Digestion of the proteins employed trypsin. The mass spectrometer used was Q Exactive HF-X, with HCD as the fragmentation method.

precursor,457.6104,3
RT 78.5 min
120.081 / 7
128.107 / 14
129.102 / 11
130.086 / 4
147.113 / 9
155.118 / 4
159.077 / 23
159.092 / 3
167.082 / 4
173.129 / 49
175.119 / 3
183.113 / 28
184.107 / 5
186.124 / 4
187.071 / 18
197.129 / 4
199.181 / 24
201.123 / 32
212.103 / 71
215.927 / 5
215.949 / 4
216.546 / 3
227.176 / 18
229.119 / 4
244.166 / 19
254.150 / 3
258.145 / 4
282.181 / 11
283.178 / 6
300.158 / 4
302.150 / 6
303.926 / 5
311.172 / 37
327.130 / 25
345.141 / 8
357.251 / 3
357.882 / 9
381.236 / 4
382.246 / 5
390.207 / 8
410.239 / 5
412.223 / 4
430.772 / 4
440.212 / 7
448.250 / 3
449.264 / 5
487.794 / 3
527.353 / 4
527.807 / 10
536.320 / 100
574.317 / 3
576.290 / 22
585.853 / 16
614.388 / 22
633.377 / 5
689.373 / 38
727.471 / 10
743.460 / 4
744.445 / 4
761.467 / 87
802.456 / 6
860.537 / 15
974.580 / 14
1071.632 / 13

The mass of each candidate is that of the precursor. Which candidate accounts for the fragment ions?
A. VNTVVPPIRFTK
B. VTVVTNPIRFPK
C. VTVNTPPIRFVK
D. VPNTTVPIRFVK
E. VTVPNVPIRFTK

(E)

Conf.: very high
Assigned peaks: {"y1+": 147.113, "y6+": 761.467, "y6++": 381.236, "y7+": 860.537, "y7++": 430.772, "y8+": 974.580, "y8++": 487.794, "y9+": 1071.632, "y9++": 536.320, "y9+++": 357.882, "y10++": 585.853, "b2+": 201.123, "y1-H2O+": 129.102, "y1-NH3+": 130.086, "y6-H2O+": 743.460, "y6-NH3+": 744.445, "y9-NH3++": 527.807, "b2-H2O+": 183.113, "b3-H2O+": 282.181, "a2+": 173.129, "internal PN-CO": 184.107, "internal VP": 197.129, "internal PN": 212.103, "internal VPN": 311.172, "internal VPNV": 410.239, "imm(F)": 120.081}